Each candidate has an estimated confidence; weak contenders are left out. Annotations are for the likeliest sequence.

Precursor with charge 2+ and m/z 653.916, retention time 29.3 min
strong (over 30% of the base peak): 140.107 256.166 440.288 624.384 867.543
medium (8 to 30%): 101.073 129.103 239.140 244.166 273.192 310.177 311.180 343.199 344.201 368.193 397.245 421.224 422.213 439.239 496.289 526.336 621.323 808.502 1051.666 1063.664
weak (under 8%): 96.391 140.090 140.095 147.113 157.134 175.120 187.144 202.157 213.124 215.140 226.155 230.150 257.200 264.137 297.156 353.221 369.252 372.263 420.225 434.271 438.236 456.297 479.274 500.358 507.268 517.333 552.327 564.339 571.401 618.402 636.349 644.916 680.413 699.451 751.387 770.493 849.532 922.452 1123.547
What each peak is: 147.113 (y1), 244.166 (y2), 372.263 (y3), 500.358 (y4), 699.451 (y7), 770.493 (y8), 867.543 (y9), 434.271 (y9++), 1051.666 (y10), 526.336 (y10++), 618.402 (y11++), 256.166 (b2), 440.288 (b3), 1063.664 (b10), 129.103 (y1-H2O), 226.155 (y2-H2O), 239.140 (b2-NH3), 644.916 (precursor-H2O++), 257.200 (internal KK), 297.156 (internal PAGA), 353.221 (internal K[+56.0262]PA), 368.193 (internal PAGAA), 369.252 (internal K[+56.0262]K[+56.0262]), 496.289 (internal PAGAAK)
Proposed peptide: AK[+56.0262]K[+56.0262]PAGAAKKPK
Estimated probability: 0.90
Also possible: nothing close
Modified residues: propionylation on K2 and propionylation on K3
Formula: C60H107N17O15
Matched intensity: 48%
Bonds covered: 9 of 11
Species: Homo sapiens
Measured neutral mass: 1305.817 Da
Residues the ladder does not order: G6-A8

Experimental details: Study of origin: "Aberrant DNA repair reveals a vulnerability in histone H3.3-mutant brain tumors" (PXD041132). Sample: Homo sapiens. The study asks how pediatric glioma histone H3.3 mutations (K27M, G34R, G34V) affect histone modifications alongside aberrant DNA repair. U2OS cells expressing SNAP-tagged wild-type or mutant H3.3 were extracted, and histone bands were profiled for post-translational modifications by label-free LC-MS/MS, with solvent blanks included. The sample: strain: U2OS; material: cells (histone gel bands from total extract). Proteins were digested with trypsin. MS instrument: Q Exactive HF | fragmentation: HCD.